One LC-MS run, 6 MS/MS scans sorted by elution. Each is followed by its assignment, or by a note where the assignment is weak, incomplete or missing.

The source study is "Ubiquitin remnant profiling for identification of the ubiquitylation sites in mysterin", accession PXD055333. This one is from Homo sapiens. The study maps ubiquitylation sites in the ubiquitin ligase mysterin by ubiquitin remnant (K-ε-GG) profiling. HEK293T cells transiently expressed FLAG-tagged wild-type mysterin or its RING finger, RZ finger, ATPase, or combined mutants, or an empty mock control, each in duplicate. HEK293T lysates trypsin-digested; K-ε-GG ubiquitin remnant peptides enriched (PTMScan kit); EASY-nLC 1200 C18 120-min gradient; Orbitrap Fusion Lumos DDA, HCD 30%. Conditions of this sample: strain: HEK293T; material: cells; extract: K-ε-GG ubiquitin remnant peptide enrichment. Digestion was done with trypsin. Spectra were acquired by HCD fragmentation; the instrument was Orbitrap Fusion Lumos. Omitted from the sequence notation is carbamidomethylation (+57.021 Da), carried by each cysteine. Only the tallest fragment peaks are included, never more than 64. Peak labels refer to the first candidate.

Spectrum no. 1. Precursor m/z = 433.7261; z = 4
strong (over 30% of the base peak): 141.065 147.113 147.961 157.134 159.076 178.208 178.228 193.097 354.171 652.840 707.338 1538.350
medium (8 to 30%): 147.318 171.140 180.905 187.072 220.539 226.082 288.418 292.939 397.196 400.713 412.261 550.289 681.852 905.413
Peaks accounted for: y6+ (707.338) | y6++ (354.171) | a2+ (159.076) | y1+ (147.113) | b2+ (187.072)
Ranked matches:
1. GEALK[+114.0429]FHKPGENYK	long shot
2. GEALKFHK[+114.0429]PGENYK	long shot

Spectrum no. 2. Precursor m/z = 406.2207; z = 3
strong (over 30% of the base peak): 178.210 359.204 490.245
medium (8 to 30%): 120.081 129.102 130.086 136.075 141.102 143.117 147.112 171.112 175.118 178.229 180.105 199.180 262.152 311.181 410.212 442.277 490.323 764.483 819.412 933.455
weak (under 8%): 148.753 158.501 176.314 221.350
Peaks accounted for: y3+ (359.204) | y4+ (490.245) | y1+ (175.118) | a2+ (143.117) | b2+ (171.112) | y7+ (933.455) | y3++ (180.105) | y2+ (262.152) | y6+ (819.412) | y6++ (410.212)
Ranked matches:
1. IGLNSK[+114.0429]MPSR	near certain
Precursor error: +0.7 ppm
Matched intensity: 49%
Protein: Pre-mRNA-processing-splicing factor 8 (PRPF8, Q6P2Q9)
Order taken from the database: I1-G2, S5-K6

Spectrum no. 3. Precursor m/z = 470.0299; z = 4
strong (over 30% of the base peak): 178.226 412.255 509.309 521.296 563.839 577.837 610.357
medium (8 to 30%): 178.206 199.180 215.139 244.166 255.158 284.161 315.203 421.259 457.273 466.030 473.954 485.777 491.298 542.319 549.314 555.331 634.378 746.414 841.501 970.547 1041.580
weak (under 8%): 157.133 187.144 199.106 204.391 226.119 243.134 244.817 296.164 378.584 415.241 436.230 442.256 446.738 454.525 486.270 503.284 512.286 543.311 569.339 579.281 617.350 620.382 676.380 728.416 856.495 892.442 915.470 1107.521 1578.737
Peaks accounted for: b10++ (577.837) | y4+ (412.255) | y5+ (509.309) | b9++ (521.296) | y6+ (610.357) | y5++ (255.158) | y3+ (315.203) | b11++ (634.378) | b8+ (970.547) | b7+ (841.501) | b7++ (421.259) | b8++ (485.777) | y15+++ (555.331) | b9+ (1041.580) | internal IT (215.139) | internal TP (199.106) | b6+ (728.416) | internal IT-CO (187.144) | internal LE (243.134) | b9-H2O++ (512.286)
Ranked matches:
1. RGSK[+114.0429]GKLEAIITPPPAK	toss-up
2. RGSKGK[+114.0429]LEAIITPPPAK	toss-up
Protein: Core histone macro-H2A.1 (MACROH2A1, O75367)

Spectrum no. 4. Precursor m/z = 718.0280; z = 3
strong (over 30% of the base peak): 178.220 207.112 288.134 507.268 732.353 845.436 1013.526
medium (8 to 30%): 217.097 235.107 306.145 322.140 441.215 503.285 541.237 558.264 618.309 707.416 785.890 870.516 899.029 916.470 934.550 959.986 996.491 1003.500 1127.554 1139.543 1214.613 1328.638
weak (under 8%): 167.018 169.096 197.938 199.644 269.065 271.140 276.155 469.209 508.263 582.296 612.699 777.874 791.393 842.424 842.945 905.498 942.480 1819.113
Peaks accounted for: y9+ (1013.526) | y9++ (507.268) | y7+ (845.436) | y6+ (732.353) | a2+ (207.112) | b3-H2O+ (288.134) | b2+ (235.107) | y8+ (916.470) | b2-H2O+ (217.097) | y12+ (1328.638) | y10+ (1127.554) | a4+ (441.215) | internal K[+114.0429]NSN (558.264) | internal SAY (322.140) | y5+ (618.309) | b3+ (306.145) | y4+ (503.285) | y13++ (785.890) | y11+ (1214.613) | y9-NH3+ (996.491) | b17++ (1003.500) | b9+ (1139.543) | b4+ (469.209) | y2+ (276.155) | y14++ (842.424) | b5+ (582.296) | internal PA (169.096)
Ranked matches:
1. FSAYIK[+114.0429]NSNPALNDNLEK	near certain
Precursor error: +1.2 ppm
Matched intensity: 71%
Protein: Chloride intracellular channel protein 1 (CLIC1, O00299)
Order taken from the database: F1-S2, N15-L16

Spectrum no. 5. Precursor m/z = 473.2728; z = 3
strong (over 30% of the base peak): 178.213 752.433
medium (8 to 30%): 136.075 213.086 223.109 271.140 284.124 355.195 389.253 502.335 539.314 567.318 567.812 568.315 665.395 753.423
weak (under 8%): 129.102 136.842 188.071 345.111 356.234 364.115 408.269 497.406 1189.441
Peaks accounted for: y5+ (752.433) | internal PDA (284.124) | b8+ (753.423) | y9++ M+1 (568.315) | y2+ (389.253) | y3+ (502.335) | y9++ (567.812) | Y immonium (136.075) | y4+ (665.395) | b6+ (567.318) | y1-H2O+ (129.102)
Ranked matches:
1. LGIPDAVSYIK[+114.0429]K	very likely
Precursor error: -0.8 ppm
Matched intensity: 45%
Protein: E3 UFM1-protein ligase 1 (UFL1, O94874)
Order taken from the database: L1-I3, P4-A6, K11-K12

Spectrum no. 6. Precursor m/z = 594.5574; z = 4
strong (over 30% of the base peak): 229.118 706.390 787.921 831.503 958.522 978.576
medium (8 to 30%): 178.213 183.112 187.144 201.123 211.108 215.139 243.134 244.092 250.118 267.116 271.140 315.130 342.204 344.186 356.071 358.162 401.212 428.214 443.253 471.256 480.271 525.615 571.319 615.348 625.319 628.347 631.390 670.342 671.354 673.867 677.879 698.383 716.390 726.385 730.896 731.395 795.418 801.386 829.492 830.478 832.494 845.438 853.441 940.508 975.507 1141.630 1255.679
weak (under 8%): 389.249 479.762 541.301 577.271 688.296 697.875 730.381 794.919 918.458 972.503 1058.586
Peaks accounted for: y11++ (706.390) | y12++ (787.921) | y7+ (978.576) | y6+ (831.503) | internal DL (229.118) | y9++ (628.347) | y13++ (853.441) | b6+ (670.342) | internal LE-CO (215.139) | internal LE (243.134) | y10++ (677.879) | y8+ (1141.630) | b4+ (428.214) | internal SI (201.123) | y9+ (1255.679) | y8++ (571.319) | b7+ (801.386) | internal GVN (271.140) | internal QD (244.092) | internal AQD (315.130) | internal DLE (358.162) | y12+++ (525.615) | y4+ (631.390) | internal SI-H2O (183.112) | y11+++ (471.256) | y3+ (389.249) | b5+ (541.301) | y11-NH3++ (697.875)
Ranked matches:
1. IAQDLEMYGVNYFSIK[+114.0429]NKK	toss-up
2. IAQDLEMYGVNYFSIKNK[+114.0429]K	toss-up
Protein: Moesin (MSN, P26038)